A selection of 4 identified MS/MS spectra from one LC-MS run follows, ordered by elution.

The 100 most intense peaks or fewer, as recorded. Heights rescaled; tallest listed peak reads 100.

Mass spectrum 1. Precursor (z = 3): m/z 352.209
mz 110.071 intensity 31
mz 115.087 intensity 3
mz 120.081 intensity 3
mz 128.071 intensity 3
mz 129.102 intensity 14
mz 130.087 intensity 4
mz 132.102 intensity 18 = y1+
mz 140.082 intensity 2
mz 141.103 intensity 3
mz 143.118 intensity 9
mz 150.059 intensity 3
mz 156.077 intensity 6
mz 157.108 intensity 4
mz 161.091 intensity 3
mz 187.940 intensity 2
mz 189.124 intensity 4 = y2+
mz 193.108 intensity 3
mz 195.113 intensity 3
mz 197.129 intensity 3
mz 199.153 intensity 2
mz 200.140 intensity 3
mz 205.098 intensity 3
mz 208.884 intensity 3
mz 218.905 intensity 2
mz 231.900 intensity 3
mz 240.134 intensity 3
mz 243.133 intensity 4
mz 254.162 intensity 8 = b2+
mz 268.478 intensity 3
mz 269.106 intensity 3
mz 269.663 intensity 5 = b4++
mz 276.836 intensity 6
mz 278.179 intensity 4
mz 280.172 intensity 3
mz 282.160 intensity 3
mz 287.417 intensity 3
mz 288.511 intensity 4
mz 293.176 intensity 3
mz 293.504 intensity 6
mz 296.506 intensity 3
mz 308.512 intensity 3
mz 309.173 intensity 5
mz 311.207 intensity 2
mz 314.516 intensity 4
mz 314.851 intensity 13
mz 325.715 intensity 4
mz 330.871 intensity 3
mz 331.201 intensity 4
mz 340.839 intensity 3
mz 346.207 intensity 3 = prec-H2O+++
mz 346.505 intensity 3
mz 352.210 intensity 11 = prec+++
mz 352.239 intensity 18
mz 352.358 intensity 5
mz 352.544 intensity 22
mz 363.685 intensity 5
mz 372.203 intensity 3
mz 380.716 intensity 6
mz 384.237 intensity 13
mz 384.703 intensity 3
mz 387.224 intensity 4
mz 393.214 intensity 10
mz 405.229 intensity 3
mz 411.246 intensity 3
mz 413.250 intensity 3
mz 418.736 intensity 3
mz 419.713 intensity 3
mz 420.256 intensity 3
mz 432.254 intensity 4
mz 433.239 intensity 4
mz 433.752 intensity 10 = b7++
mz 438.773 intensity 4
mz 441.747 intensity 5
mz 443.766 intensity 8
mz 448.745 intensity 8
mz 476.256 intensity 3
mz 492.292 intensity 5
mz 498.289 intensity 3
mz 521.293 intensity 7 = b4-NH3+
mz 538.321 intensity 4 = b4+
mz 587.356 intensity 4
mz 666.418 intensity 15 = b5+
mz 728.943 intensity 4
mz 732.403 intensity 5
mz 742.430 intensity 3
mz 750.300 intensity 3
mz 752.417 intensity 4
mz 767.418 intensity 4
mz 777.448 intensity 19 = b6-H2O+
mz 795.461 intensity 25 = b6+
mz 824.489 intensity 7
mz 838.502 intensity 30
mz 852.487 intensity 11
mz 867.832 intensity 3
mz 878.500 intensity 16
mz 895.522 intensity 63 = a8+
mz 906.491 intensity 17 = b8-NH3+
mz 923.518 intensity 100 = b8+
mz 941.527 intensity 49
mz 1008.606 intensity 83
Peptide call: RPRQKEAGL, high
Cleavages seen: 6 of 8; Precursor neutral mass: 1053.605 Da

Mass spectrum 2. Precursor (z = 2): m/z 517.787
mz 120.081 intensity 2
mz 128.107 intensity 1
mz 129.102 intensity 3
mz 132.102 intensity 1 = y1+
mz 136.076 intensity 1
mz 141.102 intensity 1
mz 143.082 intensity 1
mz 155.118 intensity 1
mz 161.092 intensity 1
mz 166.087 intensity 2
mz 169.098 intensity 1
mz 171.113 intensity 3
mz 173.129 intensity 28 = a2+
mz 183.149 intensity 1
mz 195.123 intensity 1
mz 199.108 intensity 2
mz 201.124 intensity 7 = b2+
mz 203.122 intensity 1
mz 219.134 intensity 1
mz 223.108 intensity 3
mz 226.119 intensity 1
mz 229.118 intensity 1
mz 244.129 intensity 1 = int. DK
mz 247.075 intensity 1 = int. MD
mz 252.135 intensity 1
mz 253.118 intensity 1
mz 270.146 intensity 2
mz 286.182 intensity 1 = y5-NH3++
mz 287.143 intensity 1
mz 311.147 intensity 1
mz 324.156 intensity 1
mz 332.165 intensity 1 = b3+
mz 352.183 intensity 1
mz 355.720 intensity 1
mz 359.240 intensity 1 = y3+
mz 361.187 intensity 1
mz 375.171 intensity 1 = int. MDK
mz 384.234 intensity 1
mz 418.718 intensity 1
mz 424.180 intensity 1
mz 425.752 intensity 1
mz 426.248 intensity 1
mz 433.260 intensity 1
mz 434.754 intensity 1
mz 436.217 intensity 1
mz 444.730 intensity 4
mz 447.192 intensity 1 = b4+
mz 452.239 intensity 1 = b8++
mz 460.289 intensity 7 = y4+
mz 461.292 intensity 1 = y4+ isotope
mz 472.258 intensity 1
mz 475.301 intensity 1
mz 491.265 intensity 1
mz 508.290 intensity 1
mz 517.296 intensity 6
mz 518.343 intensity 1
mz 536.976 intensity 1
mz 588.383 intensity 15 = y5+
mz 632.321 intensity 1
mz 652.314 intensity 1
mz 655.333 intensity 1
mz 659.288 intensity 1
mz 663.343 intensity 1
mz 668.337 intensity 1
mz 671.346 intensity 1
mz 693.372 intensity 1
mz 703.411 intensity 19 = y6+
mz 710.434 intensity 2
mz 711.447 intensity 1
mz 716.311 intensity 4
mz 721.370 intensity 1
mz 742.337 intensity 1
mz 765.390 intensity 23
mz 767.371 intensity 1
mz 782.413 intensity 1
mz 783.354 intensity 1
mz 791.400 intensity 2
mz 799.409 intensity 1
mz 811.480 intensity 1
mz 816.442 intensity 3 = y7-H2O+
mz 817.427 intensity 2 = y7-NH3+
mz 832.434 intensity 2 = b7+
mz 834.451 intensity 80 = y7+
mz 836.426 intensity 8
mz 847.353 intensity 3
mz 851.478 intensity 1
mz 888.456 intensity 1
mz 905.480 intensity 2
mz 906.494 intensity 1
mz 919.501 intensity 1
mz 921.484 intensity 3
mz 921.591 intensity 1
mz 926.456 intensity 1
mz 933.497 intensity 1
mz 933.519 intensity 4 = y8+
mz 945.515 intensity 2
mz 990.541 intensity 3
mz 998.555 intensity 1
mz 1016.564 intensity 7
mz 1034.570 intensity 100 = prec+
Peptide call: TVMDKTRAL, high
Cleavages seen: 8 of 8; Precursor neutral mass: 1033.559 Da
Another precursor seems to contribute: KPRSLQTGF [z=2] - y1+ 166.087, y2+ 223.108, y3+ 324.156, b6+ 710.434, b7+ 811.480, y8+ 905.480

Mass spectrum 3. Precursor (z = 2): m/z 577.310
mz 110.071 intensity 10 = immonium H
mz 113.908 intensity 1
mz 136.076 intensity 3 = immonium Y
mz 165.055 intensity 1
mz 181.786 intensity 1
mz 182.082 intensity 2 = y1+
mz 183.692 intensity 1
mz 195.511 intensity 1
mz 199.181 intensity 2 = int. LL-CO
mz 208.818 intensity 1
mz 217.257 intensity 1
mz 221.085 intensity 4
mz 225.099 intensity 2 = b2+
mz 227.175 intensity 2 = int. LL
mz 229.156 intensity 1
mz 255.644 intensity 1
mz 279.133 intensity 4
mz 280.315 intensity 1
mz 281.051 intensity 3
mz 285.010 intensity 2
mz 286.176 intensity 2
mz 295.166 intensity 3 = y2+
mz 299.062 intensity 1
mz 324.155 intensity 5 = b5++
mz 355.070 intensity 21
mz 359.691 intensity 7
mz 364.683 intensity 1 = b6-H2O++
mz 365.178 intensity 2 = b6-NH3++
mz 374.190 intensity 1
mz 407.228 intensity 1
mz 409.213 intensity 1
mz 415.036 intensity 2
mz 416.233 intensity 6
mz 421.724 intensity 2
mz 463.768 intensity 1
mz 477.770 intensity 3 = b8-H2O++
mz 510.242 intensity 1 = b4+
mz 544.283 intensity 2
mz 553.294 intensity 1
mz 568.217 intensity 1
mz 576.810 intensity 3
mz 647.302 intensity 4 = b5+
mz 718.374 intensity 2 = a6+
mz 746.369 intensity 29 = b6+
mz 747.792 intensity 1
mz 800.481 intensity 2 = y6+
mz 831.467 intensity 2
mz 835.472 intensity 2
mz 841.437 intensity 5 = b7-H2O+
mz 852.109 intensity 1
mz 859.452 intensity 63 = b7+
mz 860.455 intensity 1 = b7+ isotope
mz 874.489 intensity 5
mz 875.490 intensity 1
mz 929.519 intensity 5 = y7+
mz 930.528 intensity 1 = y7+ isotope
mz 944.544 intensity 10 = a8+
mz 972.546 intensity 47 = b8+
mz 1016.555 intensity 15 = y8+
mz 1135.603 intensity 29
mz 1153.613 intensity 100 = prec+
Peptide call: HSERHVLLY, high
Cleavages seen: 8 of 8; Precursor neutral mass: 1152.605 Da

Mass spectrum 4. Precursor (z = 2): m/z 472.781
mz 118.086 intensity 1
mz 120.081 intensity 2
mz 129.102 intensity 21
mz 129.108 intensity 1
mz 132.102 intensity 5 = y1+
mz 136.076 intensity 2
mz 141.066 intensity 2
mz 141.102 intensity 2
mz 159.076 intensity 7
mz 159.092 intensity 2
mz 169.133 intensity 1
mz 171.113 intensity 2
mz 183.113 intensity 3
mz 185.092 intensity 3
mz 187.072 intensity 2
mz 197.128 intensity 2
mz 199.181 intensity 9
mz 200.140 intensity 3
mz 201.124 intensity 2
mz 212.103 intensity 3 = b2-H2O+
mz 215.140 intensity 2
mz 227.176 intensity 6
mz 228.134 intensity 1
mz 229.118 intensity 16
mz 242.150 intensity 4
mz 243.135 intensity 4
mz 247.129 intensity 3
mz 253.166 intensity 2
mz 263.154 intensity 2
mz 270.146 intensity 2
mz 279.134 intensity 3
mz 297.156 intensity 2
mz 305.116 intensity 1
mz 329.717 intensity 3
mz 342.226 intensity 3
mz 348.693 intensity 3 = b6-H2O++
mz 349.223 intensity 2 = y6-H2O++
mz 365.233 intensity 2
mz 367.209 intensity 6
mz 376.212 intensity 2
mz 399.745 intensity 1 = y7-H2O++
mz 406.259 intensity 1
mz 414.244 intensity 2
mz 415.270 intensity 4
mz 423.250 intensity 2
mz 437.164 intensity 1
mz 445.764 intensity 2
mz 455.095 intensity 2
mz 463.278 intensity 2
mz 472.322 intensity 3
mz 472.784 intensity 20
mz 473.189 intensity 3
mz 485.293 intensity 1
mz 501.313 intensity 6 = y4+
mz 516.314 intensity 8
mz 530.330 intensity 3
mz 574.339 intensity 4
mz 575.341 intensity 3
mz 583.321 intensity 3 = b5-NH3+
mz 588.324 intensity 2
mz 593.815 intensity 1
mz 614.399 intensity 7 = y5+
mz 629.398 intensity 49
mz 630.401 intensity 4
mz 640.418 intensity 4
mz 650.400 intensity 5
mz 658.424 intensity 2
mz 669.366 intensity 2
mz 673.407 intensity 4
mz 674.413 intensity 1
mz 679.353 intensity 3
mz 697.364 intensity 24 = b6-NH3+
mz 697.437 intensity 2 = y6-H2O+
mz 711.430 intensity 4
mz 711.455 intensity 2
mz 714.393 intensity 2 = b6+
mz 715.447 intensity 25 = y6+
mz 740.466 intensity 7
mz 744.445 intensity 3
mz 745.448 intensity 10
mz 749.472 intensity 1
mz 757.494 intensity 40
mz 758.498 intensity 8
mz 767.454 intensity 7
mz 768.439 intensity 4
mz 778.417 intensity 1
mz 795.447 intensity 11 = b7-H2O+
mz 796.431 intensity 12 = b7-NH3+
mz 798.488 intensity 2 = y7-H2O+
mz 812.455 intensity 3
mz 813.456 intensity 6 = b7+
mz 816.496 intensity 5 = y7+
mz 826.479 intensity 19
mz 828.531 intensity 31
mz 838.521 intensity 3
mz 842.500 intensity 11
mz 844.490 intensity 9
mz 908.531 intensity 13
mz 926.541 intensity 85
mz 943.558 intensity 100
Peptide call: QTTLRNVL, high
Cleavages seen: 6 of 7; Precursor neutral mass: 943.547 Da

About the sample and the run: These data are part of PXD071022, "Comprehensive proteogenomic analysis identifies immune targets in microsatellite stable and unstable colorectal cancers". Taxon: Homo sapiens. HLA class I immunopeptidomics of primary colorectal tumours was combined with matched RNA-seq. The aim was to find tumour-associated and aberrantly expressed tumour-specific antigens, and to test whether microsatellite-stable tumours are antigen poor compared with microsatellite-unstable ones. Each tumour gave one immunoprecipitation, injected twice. Digestion: none; peptides measured without protease treatment. The mass spectrometer was Orbitrap Ascend.